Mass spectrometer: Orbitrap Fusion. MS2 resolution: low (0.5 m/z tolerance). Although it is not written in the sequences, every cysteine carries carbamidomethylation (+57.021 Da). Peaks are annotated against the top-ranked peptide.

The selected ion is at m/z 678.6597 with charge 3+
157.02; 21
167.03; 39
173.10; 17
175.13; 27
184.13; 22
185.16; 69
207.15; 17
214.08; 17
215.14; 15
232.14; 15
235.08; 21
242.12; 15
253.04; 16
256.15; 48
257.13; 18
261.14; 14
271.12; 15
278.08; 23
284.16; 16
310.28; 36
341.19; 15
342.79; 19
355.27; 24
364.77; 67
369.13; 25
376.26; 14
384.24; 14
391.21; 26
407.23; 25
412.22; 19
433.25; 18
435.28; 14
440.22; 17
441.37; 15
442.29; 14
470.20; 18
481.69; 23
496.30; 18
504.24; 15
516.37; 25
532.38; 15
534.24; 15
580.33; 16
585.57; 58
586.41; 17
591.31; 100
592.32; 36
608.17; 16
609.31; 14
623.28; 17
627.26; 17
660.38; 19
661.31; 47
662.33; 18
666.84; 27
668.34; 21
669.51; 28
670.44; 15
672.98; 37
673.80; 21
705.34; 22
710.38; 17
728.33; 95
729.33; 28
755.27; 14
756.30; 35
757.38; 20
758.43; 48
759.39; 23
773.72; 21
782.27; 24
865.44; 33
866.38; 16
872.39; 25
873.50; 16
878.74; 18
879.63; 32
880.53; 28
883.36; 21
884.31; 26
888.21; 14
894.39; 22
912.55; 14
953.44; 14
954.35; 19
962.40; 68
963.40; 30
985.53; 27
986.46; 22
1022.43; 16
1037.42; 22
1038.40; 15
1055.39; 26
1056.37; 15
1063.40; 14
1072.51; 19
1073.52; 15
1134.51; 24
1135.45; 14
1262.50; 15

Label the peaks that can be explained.
185.16 -> y(1) +R[Label:13C(6)15N(4)]; 435.28 -> y(3) +YS; 534.24 -> y(4) +V; 591.31 -> y(5) +G; 728.33 -> y(6) +H; 364.77 -> y(6)++; 865.44 -> y(7) +H; 433.25 -> y(7)++; 962.40 -> y(8) +P; 481.69 -> y(8)++; 532.38 -> y(9)++ +T; 1134.51 -> y(10) +A; 705.34 -> y(12)++ +FQ; 888.21 -> y(15)++ +LDH; 1072.51 -> b(9); 585.57 -> b(10)++ +P; 167.03 -> y(1)-H2O; 710.38 -> y(6)-H2O; 242.12 -> b(2)-H2O; 470.20 -> b(4)-H2O; 755.27 -> b(6)-NH3; 883.36 -> b(7)-NH3; 232.14 -> a(2); 953.44 -> y(16)++ or b(8)-H2O; 672.98 -> prec-H2O+++; 592.32 -> y(5) M+1; 729.33 -> y(6) M+1; 866.38 -> y(7) M+1; 963.40 -> y(8) M+1; 1073.52 -> b(9) M+1; 1135.45 -> y(10) M+1

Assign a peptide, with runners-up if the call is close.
{"QMLDHFQATPHHGVYSR[Label:13C(6)15N(4)]": "very strong, 99%"}

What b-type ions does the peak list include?
b9 and b10.

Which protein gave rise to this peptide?
Dipeptidyl peptidase 9 (DPP9, Q86TI2), residues 107 to 123.

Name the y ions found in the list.
y1, y3, y4, y5, y6, y7, y8, y9, y10, y12 and y15.

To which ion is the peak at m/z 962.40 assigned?
Identity of m/z 962.40: y(8) - the last 8 residues (PHHGVYSR), charge 1+.